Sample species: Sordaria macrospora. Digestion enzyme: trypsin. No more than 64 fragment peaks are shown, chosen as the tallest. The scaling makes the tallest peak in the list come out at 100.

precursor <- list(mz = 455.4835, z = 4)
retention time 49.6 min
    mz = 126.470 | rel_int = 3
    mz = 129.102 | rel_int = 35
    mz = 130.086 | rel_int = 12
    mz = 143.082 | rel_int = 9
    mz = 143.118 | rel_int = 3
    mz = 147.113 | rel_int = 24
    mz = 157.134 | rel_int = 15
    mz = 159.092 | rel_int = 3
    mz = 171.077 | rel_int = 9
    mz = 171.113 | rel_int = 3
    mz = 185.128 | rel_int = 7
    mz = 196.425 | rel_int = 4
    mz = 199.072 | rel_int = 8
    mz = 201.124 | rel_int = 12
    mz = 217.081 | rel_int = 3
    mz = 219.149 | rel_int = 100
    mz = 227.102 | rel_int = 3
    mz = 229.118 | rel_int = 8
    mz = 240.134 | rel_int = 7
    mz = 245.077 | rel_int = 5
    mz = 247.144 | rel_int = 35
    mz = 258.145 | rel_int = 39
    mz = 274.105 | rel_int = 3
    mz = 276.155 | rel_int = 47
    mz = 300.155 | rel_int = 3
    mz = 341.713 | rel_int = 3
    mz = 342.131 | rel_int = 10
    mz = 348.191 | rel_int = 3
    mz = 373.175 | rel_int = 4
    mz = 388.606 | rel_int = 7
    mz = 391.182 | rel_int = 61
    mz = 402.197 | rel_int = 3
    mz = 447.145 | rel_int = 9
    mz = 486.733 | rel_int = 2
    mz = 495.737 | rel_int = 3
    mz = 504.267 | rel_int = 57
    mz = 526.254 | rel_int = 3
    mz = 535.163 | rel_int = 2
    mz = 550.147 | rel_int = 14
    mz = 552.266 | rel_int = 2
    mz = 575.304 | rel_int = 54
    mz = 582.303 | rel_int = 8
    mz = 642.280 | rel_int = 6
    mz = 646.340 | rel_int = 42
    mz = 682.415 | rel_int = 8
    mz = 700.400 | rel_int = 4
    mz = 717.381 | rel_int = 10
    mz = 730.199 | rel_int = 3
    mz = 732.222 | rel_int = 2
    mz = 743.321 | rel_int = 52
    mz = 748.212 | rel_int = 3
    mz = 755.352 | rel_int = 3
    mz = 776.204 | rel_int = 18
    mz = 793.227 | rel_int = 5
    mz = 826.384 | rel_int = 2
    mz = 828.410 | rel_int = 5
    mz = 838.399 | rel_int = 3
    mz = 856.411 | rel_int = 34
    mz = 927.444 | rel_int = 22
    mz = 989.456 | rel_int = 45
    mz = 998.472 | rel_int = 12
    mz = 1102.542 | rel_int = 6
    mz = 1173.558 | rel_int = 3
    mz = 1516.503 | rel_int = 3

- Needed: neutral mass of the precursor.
  It is 1817.905 Da, since (m/z − 1.00728) × 4 gives that value.

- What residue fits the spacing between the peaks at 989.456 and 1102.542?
  Observed 113.086, residue mass 113.084, matched to leucine or isoleucine (L/I).

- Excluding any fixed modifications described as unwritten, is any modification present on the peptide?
  None.

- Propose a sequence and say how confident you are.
  FVTGDKPEDLAAAIDEK, probability 99%

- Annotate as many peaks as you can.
    129.102 y1-H2O
  130.086 y1-NH3
  143.082 int AA
  147.113 y1
  157.134 int LA-CO
  185.128 int LA
  201.124 int VT
  217.081 int ED-CO
  219.149 a2
  227.102 int PE
  229.118 int DL
  245.077 int ED
  247.144 b2
  258.145 y2-H2O
  274.105 int TGD
  276.155 y2
  300.155 int DLA
  342.131 int PED
  348.191 b3
  373.175 y3-H2O
  391.182 y3
  402.197 int TGDK
  504.267 y4
  526.254 int PEDLA
  575.304 y5
  646.340 y6
  717.381 y7
  989.456 b9
  1102.542 b10